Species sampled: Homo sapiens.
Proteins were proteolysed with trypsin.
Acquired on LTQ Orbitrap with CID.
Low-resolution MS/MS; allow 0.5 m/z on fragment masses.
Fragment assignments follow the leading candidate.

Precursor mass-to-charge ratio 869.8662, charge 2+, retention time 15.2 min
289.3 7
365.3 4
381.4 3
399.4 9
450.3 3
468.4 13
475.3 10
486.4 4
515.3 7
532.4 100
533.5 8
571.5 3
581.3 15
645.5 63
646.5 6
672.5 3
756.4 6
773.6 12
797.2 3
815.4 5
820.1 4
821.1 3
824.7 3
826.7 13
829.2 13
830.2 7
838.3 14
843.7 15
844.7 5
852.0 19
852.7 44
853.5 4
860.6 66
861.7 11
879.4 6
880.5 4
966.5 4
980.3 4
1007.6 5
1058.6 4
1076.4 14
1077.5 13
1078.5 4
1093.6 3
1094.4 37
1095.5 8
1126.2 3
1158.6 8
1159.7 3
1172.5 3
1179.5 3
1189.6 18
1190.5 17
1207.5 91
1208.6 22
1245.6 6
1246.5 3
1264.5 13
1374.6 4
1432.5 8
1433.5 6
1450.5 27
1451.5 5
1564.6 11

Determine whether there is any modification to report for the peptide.
Yes. Reportable: trioxidation on C6 and oxidation on M7.

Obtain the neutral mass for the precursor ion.
1737.718 Da, where the mass equals 2 times (m/z − 1.00728).

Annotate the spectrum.
m/z 289.3: y2
m/z 475.3: y3
m/z 532.4: y4
m/z 645.5: y5
m/z 773.6: y6
m/z 860.6: y7
m/z 1007.6: y8
m/z 1158.6: y9
m/z 1245.6: y10
m/z 1374.6: y11
m/z 365.3: b3
m/z 581.3: b5
m/z 879.4: b7
m/z 966.5: b8
m/z 1094.4: b9
m/z 1207.5: b10
m/z 1264.5: b11
m/z 1450.5: b12
m/z 1564.6: b13
m/z 515.3: y4-NH3
m/z 1076.4: b9-H2O
m/z 1189.6: b10-H2O
m/z 1432.5: b12-H2O
m/z 1179.5: a10
m/z 533.5: y4+i
m/z 646.5: y5+i
m/z 861.7: y7+i
m/z 880.5: b7+i
m/z 1095.5: b9+i
m/z 1159.7: y9+i
m/z 1208.6: b10+i
m/z 1451.5: b12+i

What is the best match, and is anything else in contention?
NIHESC[Trioxidation]M[Oxidation]SQIGWNR
Estimated confidence: 0.90
Next best: none

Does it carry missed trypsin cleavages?
Zero.

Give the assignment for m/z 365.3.
m/z 365.3, ion b3, the first 3 residues (NIH), charge 1+.

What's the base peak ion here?
The peak at m/z 532.4 is assigned to y4, which represents the last 4 residues (GWNR), charge 1+.

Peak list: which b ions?
b3, b5, b7, b8, b9, b10, b11, b12 and b13.